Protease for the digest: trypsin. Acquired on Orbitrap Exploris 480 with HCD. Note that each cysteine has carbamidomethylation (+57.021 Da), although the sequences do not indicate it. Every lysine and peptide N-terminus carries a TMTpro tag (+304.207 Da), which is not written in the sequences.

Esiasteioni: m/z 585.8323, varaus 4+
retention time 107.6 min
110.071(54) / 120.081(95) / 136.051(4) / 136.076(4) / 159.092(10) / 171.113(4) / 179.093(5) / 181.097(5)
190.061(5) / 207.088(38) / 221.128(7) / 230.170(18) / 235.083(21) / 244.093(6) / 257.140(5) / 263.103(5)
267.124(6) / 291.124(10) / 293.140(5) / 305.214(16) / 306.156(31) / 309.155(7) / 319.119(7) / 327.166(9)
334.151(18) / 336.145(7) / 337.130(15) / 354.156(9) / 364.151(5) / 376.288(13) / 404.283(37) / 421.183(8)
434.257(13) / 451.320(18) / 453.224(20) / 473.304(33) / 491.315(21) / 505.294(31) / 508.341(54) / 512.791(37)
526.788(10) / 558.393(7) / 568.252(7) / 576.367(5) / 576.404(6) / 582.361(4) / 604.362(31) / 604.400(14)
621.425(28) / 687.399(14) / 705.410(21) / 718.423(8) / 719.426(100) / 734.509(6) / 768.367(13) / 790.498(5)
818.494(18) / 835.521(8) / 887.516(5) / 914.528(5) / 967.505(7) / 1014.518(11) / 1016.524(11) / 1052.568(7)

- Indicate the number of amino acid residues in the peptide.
  A total of 16 residues.

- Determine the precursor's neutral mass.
  Take the m/z, subtract 1.00728, multiply what remains by 4, and you get 2339.300 Da.

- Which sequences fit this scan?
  {"EAVTFDQANPTQILGK": "confident"}

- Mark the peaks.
  120.081 = imm F, 508.341 = y2, 473.304 = y6-H2O++, 505.294 = b2, 604.362 = b3, 621.425 = y3, 705.410 = b4, 491.315 = y2-NH3, 451.320 = y1, 305.214 = whole tag, 604.400 = y3-NH3, 434.257 = b1, 327.166 = internal PTQ, 967.505 = b6, 309.155 = internal PTQ-H2O, 734.509 = y4, 576.367 = a3, 364.151 = internal TFD

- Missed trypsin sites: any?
  None present.

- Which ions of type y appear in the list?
  y1, y2, y3 and y4.

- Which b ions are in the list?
  b1, b2, b3, b4 and b6.

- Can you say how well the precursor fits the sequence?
  Calculation gives m/z 585.8318, hence an error of +0.8 ppm.